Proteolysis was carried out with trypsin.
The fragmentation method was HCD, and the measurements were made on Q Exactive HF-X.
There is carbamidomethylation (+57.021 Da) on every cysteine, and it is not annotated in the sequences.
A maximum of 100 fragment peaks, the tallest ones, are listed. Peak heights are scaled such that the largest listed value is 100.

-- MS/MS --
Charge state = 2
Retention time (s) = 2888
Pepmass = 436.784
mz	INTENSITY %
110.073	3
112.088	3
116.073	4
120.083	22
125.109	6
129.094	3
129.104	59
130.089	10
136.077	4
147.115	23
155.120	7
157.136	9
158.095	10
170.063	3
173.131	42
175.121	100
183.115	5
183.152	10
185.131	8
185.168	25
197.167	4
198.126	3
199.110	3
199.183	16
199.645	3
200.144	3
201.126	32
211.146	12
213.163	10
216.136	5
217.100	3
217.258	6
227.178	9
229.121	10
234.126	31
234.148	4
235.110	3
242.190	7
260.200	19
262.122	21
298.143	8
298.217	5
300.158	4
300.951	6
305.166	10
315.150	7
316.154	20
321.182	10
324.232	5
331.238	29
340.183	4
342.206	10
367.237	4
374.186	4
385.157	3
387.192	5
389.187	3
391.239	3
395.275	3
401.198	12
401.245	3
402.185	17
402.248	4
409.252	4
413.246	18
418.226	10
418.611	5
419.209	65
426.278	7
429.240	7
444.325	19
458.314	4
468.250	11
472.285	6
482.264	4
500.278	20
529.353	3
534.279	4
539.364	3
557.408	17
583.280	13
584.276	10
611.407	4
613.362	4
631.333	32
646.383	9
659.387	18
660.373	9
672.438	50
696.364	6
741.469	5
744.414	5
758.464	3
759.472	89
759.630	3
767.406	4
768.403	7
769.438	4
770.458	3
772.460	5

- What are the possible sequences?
  LSDIIALK
ID confidence: 99%

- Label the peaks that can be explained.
  147.12 [y1], 260.20 [y2], 331.24 [y3], 444.33 [y4], 557.41 [y5], 672.44 [y6], 759.47 [y7], 201.13 [b2], 316.15 [b3], 429.24 [b4], 613.36 [b6], 129.10 [y1-H2O], 130.09 [y1-NH3], 242.19 [y2-H2O], 183.12 [b2-H2O], 298.14 [b3-H2O], 173.13 [a2], 401.25 [a4], 298.22 [internal IIA], 342.21 [internal DII], 413.25 [internal DIIA]

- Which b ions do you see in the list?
  b2, b3, b4 and b6.